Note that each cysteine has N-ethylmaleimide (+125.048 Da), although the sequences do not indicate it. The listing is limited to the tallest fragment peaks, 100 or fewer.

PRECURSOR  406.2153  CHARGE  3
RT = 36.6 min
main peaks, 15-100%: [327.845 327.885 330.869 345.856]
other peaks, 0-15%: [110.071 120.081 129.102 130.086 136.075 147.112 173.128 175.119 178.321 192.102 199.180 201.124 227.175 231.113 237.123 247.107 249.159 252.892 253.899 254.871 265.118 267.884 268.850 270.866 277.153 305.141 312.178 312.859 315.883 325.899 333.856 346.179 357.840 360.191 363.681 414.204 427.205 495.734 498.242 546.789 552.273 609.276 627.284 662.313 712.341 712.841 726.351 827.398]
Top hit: LLYTVEADHR, 99%
Elemental formula: C54H85N15O17; Theoretical neutral mass: 1215.6248 Da; Mass error: -0.6 ppm; Bond coverage: 9 of 9; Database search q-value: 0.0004; Residues whose order the peaks leave open: none
Assigned peaks: 110.07 immonium H, 136.08 immonium Y, 175.12 y1, 199.18 a2, 227.18 b2, 305.14 y5-H2O++, 312.18 y2, 363.68 y6++, 414.20 y7++, 427.21 y3, 495.73 y8++, 498.24 y4, 552.27 y9++, 609.28 y5-H2O, 627.28 y5, 726.35 y6, 827.40 y7

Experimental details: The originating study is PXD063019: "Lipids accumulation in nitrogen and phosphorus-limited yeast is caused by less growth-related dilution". Species in the dataset: Yarrowia lipolytica and Rhodotorula toruloides. Conditions of this sample: strain: IFO0880; material: cells; method: label-free data-dependent acquisition, Orbitrap Fusion Lumos. Protease used: trypsin. The fragmentation method was HCD.